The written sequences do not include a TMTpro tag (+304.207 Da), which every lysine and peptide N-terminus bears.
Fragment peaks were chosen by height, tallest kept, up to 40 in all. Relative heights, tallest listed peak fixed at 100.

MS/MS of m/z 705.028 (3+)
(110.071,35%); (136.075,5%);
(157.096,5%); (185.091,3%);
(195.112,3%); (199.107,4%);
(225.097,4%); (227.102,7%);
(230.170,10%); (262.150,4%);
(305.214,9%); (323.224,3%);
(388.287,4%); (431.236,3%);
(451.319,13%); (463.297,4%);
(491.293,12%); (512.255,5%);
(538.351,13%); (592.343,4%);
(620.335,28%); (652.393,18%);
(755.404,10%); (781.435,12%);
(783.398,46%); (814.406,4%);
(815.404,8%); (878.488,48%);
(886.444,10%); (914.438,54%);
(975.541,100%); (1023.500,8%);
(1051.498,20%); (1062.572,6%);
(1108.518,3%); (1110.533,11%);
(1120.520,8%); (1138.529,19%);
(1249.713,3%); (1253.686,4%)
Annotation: y6 = 975.541, b4 = 914.438, y5 = 878.488, b3 = 783.398, imm H = 110.071, b2 = 620.335, b5 = 1051.498, b6 = 1138.529, y3 = 652.393, y1 = 451.319, y2 = 538.351, y4 = 781.435, b1 = 491.293, a6 = 1110.533, a4 = 886.444, a3 = 755.404, whole tag = 305.214, a5 = 1023.500, b6-H2O = 1120.520, internal PE = 227.102, y7 = 1062.572, internal SP-CO = 157.096, imm Y = 136.075, a2 = 592.343, a1 = 463.297, internal HS = 225.097, internal PE-CO = 199.107, internal SP = 185.091, y5-NH3++ = 431.236, internal PP = 195.112
Putative peptide: WEYMHSPPENSK
Confidence: 99%
Mods: only the fixed ones
Formula: C83[13C]14H143N19[15N]4O27S
Matched intensity: 92%
Protein match: Oxygen-dependent coproporphyrinogen-III oxidase, mitochondrial (Cpox, P36552)
Taxon: Mus musculus
Order taken from the database: none

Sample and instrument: Organism(s): Mus musculus. The sample: strain: C57BL/6J; genotype: wild type; mixed in run: ages 6, 15, 24 and 30 months. Protein digestion was performed with trypsin. The instrument was Orbitrap Fusion Lumos.